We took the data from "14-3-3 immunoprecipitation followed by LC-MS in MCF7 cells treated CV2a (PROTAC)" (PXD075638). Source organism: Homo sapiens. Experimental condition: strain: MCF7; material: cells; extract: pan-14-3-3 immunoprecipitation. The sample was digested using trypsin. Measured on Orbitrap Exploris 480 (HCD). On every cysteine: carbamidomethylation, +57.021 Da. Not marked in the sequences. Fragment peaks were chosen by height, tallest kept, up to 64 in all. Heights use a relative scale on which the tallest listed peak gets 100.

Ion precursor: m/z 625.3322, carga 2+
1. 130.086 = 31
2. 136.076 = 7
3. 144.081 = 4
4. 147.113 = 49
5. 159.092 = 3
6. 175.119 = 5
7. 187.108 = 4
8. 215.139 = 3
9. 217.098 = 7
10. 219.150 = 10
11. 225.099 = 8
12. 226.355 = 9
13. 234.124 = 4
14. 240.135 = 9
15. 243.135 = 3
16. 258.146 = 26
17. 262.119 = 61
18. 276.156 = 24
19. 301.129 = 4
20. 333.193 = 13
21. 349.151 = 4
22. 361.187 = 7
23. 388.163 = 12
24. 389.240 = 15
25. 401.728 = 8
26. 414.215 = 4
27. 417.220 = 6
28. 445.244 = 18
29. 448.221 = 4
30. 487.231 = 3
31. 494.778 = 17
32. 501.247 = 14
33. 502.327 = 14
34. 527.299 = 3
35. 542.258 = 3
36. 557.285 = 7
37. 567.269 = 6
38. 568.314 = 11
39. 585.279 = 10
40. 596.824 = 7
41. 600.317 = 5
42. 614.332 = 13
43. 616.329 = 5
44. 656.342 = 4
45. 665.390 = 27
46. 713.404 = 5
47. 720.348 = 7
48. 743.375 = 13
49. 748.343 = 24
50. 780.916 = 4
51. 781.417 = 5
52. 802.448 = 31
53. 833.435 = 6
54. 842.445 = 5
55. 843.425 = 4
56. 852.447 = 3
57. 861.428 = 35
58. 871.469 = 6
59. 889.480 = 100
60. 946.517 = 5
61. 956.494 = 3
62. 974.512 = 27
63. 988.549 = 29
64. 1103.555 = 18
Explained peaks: [(889.480, "y7"), (262.119, "b3"), (147.113, "y1"), (861.428, "b8"), (802.448, "y6"), (130.086, "y1-NH3"), (988.549, "y8"), (974.512, "b9"), (665.390, "y5"), (258.146, "y2-H2O"), (748.343, "b7"), (276.156, "y2"), (1103.555, "b10"), (445.244, "y7++"), (494.778, "y8++"), (389.240, "y3"), (501.247, "SHYL internal"), (502.327, "y4"), (333.193, "a4"), (388.163, "SHY internal"), (568.314, "y9++"), (585.279, "b6"), (401.728, "y6++"), (225.099, "SH internal"), (596.824, "y10++"), (720.348, "a7"), (557.285, "a6"), (136.076, "Imm-Y"), (361.187, "b4"), (833.435, "a8"), (871.469, "y7-H2O"), (567.269, "b6-H2O"), (946.517, "a9"), (616.329, "precursor-H2O++"), (843.425, "b8-H2O"), (414.215, "HYL internal"), (187.108, "VS internal"), (301.129, "HY internal"), (234.124, "a3"), (448.221, "b5"), (527.299, "HYLL internal"), (243.135, "LE internal"), (215.139, "LE-CO internal"), (487.231, "VSHY internal"), (956.494, "b9-H2O")]
Proposed peptide: GGFVSHYLLEK, almost certain
Mods: none; Intensity explained: 86%; Protein: Unconventional myosin-VI (MYO6, Q9UM54); Protein's organism: Homo sapiens; Specificity: one end was not made by the enzyme; Stretches of unproven order: none